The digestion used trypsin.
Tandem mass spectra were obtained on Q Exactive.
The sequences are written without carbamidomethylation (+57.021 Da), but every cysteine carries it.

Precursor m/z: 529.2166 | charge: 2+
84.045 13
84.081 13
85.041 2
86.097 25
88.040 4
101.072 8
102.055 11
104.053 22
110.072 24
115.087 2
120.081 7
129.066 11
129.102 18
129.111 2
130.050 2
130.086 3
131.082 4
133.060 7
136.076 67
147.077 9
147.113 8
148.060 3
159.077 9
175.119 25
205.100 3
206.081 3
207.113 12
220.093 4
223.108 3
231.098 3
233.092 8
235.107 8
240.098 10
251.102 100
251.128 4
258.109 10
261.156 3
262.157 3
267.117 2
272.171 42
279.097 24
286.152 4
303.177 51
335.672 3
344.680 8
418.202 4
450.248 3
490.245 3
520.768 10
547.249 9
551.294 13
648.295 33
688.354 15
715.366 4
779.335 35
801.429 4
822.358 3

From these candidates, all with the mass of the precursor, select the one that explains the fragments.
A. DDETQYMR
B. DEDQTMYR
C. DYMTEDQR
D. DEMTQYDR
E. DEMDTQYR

C, which is DYMTEDQR.

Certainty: confident, 99%
Marked peaks: 84.05 is E-18 immonium, 88.04 is a(1), 101.07 is Q immonium, 102.06 is E immonium, 104.05 is M immonium, 136.08 is Y immonium, 175.12 is y(1), 231.10 is int. TE, 251.10 is a(2), 279.10 is b(2), 286.15 is y(2)-17, 303.18 is y(2), 418.20 is y(3), 547.25 is y(4), 648.30 is y(5), 779.34 is y(6)